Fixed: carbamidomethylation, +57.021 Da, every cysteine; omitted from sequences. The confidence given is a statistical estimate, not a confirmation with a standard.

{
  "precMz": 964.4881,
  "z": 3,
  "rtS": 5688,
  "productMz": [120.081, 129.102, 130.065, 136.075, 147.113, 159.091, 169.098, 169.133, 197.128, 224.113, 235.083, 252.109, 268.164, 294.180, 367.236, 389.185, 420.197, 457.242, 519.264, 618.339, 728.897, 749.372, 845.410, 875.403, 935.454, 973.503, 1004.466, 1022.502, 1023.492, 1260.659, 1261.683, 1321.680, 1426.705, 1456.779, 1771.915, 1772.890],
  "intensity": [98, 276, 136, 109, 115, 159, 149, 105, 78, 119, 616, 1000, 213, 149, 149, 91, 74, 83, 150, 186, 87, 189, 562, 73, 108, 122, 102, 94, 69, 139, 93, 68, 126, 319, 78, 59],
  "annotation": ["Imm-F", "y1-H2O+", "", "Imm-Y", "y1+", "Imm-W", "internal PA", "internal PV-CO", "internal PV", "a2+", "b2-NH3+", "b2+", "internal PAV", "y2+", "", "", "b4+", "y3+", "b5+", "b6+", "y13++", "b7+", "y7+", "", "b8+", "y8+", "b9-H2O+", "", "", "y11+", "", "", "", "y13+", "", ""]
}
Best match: NHPAVVMWSVANEPVSSLKPAGYYFK - high, 99%
Bond coverage: 13 of 25
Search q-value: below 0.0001
Measured neutral mass: 2890.442 Da
Residues the ladder does not order: N1-H2, P3-A4, S9-E13, P14-V15, S16-L18, P20-Y23

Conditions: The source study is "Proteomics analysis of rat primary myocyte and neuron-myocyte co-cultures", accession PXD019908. The biological source of the sample is Rattus norvegicus. The enzyme used for digestion was trypsin. MS instrument: Q Exactive.